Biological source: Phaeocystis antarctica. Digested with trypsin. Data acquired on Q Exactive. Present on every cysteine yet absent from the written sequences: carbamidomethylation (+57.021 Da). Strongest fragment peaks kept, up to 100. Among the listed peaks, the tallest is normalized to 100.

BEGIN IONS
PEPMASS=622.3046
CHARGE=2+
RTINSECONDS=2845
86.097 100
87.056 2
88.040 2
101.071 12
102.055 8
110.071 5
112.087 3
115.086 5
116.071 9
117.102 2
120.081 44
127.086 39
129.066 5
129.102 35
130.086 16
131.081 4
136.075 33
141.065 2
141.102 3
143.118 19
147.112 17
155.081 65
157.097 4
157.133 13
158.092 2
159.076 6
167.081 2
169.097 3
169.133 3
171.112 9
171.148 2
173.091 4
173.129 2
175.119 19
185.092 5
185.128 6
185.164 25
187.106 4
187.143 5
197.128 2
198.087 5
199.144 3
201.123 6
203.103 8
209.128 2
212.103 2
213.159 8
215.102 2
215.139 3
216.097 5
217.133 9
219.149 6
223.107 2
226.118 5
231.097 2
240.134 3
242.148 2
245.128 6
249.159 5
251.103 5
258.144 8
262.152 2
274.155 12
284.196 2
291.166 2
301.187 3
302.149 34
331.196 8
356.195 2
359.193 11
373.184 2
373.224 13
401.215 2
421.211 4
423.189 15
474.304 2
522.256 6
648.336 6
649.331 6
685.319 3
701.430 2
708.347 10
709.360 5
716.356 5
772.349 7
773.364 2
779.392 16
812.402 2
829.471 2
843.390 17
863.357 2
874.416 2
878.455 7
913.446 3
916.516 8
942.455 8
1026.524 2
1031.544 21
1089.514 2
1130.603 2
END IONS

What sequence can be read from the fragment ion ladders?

A neutral mass of 1242.595 Da follows from the precursor at m/z 622.3046 with charge 2+.

y series | from C-terminus | start H2O + H+ (19.018):
y1 147.112: +128.094 = K
y3 423.189: +276.077 = a gap that fits E + M(+15.99) (order open)
y4 522.256: +99.067 = V
y5 685.319: +163.063 = Y
y6 772.349: +87.030 = S
y7 843.390: +71.041 = A
y8 942.455: +99.065 = V
y9 1089.514: +147.059 = F
The last y ion falls 154.09 short of MH+, which corresponds to a gap that fits G + P (order open)

b ions in order from the N-terminus, measured from a proton (1.007):
b2 155.081: +154.074 = a gap that fits G + P (order open)
b3 302.149: +147.068 = F
b4 401.215: +99.066 = V

From these steps alone: [154.074]FVASYV[276.077]K.

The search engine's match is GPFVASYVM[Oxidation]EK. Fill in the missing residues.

154.074 Da is GP, whose residues add up to 154.074.
276.077 Da is M[Oxidation]E, whose residues add up to 276.078.
Whole peptide: calculated 1242.595 Da, measured 1242.595.

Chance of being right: 99%
What each peak is:
- E immonium, 102.055
- F immonium, 120.081
- a2+, 127.086
- y1-H2O+, 129.102
- y1-NH3+, 130.086
- Y immonium, 136.075
- y1+, 147.112
- b2+, 155.081
- y2-H2O+, 258.144
- a3+, 274.155
- b3+, 302.149
- y3-CH4SO+, 359.193
- a4+, 373.224
- b4+, 401.215
- y3+, 423.189
- y4+, 522.256
- y5+, 685.319
- y6+, 772.349
- y7-CH4SO+, 779.392
- y7+, 843.390
- y8-CH4SO+, 878.455
- y8+, 942.455
- y9+, 1089.514